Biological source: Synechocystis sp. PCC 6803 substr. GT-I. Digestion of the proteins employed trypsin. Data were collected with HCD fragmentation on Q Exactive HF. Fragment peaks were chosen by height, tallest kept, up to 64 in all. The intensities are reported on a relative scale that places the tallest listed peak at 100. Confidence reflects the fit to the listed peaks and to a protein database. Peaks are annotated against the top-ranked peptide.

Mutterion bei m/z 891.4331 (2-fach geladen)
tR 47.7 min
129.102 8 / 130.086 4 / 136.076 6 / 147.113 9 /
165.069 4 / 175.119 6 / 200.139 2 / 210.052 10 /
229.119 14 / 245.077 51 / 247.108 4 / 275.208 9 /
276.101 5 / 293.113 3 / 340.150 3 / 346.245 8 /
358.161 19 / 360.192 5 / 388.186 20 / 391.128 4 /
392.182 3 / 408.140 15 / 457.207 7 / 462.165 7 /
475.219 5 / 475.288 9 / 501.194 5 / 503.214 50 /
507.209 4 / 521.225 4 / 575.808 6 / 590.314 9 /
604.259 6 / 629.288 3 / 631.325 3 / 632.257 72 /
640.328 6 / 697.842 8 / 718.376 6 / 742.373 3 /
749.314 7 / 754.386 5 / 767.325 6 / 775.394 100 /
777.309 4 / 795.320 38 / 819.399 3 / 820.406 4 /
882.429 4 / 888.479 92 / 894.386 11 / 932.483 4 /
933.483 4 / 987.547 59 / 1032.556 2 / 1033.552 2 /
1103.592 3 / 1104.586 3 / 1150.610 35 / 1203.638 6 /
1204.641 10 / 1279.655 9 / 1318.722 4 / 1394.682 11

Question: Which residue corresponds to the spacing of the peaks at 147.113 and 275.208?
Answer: The gap equals 128.095 and corresponds to lysine (K), which has a residue mass of 128.095.

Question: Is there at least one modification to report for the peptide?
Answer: Yes, the peptide has cyclisation to pyroglutamate on the N-terminus.

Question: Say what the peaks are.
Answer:
129.102 y(1)-H2O
130.086 y(1)-NH3
136.076 imm(Y)
147.113 y(1)
200.139 int AK
229.119 int LD
245.077 int DE
247.108 a(2)
275.208 y(2)
293.113 int EY
340.150 int LDE-H2O
346.245 y(3)
358.161 int LDE
360.192 a(3)
388.186 b(3)
392.182 int YLD
408.140 int DEY
475.219 a(4)
475.288 y(4)
503.214 b(4)
507.209 int DEYV
521.225 int YLDE
575.808 y(10)++
590.314 y(5)
604.259 a(5)
631.325 y(11)-H2O++
632.257 b(5)
640.328 y(11)++
697.842 y(12)++
718.376 y(6)
754.386 y(13)++
767.325 a(6)
775.394 y(7)
777.309 b(6)-H2O
795.320 b(6)
882.429 prec-H2O++
888.479 y(8)
894.386 b(7)
987.547 y(9)
1150.610 y(10)
1279.655 y(11)
1394.682 y(12)

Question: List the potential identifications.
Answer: (-17.03)-QYLDEYVIGQDEAKK 0.99

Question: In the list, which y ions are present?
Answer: y1, y2, y3, y4, y5, y6, y7, y8, y9, y10, y11, y12 and y13.